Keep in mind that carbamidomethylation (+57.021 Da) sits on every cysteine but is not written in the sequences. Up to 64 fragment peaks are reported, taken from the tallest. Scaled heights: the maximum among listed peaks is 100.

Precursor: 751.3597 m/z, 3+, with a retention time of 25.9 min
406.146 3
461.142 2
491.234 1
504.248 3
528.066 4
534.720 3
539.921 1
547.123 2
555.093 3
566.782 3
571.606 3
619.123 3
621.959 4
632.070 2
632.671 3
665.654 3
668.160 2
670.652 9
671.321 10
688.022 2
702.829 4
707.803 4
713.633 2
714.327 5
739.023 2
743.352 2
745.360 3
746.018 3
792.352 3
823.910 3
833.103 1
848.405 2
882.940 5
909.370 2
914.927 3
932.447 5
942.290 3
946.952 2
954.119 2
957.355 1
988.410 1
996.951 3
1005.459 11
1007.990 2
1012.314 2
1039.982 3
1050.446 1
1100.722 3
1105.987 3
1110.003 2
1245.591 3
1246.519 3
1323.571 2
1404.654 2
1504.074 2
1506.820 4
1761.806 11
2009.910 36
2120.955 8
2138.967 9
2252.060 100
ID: LEFTDNKPNADKYENYYK, 90%
Modified residues: none
Molecular formula: C102H146N24O34
Calculated mass: 2251.0433 Da
Protein: Uncharacterized protein (SAMN05444388_103183, A0A1M5KRD3)
Position in protein: 84-101
Annotated peaks:
* 504.248 = y7++
* 670.652 = y16+++
* 702.829 = y11++
* 745.360 = prec-H2O+++
* 823.910 = y13++
* 848.405 = b7
* 996.951 = y16-NH3++
* 1005.459 = y16++
* 1245.591 = b11
* 1404.654 = y11
* 1761.806 = y14
* 2009.910 = y16
* 2120.955 = y17-H2O
* 2138.967 = y17
* 2252.060 = prec

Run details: This sample is of Flavobacterium johnsoniae origin. The digestion used trypsin. Instrument of acquisition: timsTOF Pro.